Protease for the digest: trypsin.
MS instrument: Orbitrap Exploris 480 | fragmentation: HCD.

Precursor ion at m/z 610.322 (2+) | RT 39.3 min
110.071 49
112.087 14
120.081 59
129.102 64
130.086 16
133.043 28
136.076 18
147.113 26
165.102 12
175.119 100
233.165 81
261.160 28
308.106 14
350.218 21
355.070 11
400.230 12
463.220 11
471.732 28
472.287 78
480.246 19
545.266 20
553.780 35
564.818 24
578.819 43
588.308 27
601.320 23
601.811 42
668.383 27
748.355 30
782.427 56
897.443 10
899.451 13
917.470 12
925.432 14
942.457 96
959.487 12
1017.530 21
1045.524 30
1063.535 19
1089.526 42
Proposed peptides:
1. IFC(+57.02)NGRPVTR	high
Modified residues: carbamidomethylation on C3
Molecular formula: C52H86N18O14S
Neutral mass: 1218.629 Da
Termini: one end was not made by the enzyme
Explained peaks:
imm. R-NH3: 112.09
imm. F: 120.08
imm. C(cam): 133.04
y1: 175.12
a2: 233.17
b2: 261.16
internal FC(+57.02): 308.11
y7(2+): 400.23
y8-NH3(2+): 471.73
y4: 472.29
y8(2+): 480.25
y9-NH3(2+): 545.27
y9(2+): 553.78
p-H2O(2+): 601.32
p-NH3(2+): 601.81
y6-NH3: 668.38
b6: 748.36
y7-NH3: 782.43
y8-NH3: 942.46
y8: 959.49
a9: 1017.53
b9: 1045.52
y9-NH3: 1089.53